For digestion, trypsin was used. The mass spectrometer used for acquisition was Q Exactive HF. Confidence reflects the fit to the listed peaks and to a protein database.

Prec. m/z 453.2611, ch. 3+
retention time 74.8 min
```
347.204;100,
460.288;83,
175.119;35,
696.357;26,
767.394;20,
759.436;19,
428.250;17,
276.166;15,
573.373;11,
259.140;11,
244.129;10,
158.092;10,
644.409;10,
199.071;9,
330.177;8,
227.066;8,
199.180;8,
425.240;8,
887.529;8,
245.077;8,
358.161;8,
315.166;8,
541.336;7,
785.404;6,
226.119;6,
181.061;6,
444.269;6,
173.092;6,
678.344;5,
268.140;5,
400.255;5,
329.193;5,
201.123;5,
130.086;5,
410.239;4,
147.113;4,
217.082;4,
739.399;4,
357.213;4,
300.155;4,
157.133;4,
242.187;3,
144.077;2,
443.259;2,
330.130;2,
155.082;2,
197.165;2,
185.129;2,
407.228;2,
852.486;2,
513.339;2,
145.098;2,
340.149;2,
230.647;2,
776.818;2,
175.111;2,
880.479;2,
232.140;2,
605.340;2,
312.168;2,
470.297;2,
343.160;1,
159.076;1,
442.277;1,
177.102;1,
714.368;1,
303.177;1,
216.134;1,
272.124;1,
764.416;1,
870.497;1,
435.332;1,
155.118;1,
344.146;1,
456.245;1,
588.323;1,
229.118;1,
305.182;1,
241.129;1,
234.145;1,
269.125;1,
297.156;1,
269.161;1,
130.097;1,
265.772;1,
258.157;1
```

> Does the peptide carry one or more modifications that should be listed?
No.

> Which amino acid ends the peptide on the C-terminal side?
R, that is, arginine.

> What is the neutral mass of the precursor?
In daltons, 1356.761, from (m/z − 1.00728) × 3.

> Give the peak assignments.
145.098 = internal AT-CO, 155.082 = internal AT-H2O, 157.133 = internal AL-CO, 158.092 = y1-NH3+, 173.092 = internal AT, 175.119 = y1+, 185.129 = internal AL, 201.123 = internal DL-CO, 216.134 = internal KD-CO, 217.082 = a2+, 227.066 = b2-H2O+, 229.118 = internal DL, 230.647 = y4++, 242.187 = internal IK, 244.129 = internal KD, 245.077 = b2+, 258.157 = y2-H2O+, 259.140 = y2-NH3+, 276.166 = y2+, 300.155 = internal DAL, 315.166 = internal KDA, 329.193 = y3-H2O+, 330.177 = y3-NH3+, 340.149 = b3-H2O+, 347.204 = y3+, 357.213 = internal IKD, 358.161 = b3+, 428.250 = internal IKDA, 442.277 = y4-H2O+, 443.259 = y4-NH3+, 444.269 = y8++, 460.288 = y4+, 470.297 = internal DLIK, 573.373 = y5+, 644.409 = y6+, 696.357 = b6-H2O+, 714.368 = b6+, 759.436 = y7+, 767.394 = b7-H2O+, 785.404 = b7+, 870.497 = y8-NH3+, 880.479 = b8-H2O+, 887.529 = y8+

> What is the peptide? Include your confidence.
* EDLIKDALIATR (prob. 0.99)